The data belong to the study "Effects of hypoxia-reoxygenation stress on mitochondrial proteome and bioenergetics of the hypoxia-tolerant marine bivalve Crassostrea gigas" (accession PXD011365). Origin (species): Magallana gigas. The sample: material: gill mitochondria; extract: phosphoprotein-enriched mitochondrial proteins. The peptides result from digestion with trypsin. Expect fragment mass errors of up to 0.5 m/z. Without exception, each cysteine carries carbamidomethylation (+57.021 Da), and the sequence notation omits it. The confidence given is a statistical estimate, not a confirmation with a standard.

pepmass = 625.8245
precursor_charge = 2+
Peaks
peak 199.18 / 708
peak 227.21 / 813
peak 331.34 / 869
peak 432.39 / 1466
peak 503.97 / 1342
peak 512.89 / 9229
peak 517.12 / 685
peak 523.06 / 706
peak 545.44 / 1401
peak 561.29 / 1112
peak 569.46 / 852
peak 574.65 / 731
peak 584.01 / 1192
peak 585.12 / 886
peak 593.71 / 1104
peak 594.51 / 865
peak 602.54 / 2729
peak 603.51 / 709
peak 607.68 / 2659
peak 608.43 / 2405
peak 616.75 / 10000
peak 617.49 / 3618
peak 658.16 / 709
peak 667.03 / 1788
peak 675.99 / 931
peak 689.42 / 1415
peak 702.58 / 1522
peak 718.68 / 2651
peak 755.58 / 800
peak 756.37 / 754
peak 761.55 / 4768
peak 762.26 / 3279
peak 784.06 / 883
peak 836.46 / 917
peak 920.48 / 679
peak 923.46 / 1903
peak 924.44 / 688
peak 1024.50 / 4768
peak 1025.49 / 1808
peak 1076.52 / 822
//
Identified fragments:
331.34 y3 +GVR
432.39 y4 +T
561.29 y5 +E
689.42 y6 +Q
836.46 y7 +M[Oxidation]
923.46 y8 +S
1024.50 y9 +T
512.89 y9(2+)
569.46 y10(2+) +I
227.21 b2 +LI
920.48 b8
1076.52 b10 +GV
503.97 y9-18(2+)
199.18 a2
616.75 precursor-18(2+)
924.44 y8 iso1
1025.49 y9 iso1
Assignment: LITSM[Oxidation]QETGVR
Conf.: 0.99
Other possibilities: nothing close
PTMs: oxidation on M5
Elemental formula: C51H91N15O19S
Share of listed intensity explained: 51%
Cleavages seen: 9 of 10